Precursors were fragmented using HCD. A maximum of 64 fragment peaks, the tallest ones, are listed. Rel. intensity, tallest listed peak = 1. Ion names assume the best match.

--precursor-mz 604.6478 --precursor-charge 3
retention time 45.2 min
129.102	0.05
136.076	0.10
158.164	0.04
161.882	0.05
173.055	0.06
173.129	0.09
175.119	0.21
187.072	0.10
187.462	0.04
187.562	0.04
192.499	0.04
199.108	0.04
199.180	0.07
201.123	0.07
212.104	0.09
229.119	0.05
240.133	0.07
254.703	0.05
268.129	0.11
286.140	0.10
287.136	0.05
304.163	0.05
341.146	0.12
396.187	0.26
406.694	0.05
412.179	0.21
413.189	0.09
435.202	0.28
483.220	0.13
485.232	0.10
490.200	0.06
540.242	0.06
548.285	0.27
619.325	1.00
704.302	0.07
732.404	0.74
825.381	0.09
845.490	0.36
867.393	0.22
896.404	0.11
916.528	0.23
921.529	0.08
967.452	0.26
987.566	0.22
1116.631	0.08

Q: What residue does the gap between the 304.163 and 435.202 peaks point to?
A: Gap 131.039: methionine (M), residue mass 131.040.

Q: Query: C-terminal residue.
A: Arginine [R].

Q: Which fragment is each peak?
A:
175.12 → y1 +R
304.16 → y2 +E
435.20 → y3 +M
548.29 → y4 +L
619.33 → y5 +A
732.40 → y6 +L
845.49 → y7 +L
916.53 → y8 +A
987.57 → y9 +A
187.07 → b2 +EG
286.14 → b3 +V
485.23 → b6 +AGA
825.38 → b9 +PNE
896.40 → b10 +A
967.45 → b11 +A
287.14 → y2-NH3
268.13 → b3-H2O
396.19 → b5-H2O
212.10 → PN internal
341.15 → PNE internal
412.18 → APNE internal
483.22 → PNEAA internal

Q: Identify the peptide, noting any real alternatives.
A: EGVAGAPNEAALLALMER
Certainty: 99%

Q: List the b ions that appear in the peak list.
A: b2, b3, b6, b9, b10 and b11.

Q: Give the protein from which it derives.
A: RNA-binding protein 47 (RBM47, A0AV96), residues 24 to 41.

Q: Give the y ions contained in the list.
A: y1, y2, y3, y4, y5, y6, y7, y8 and y9.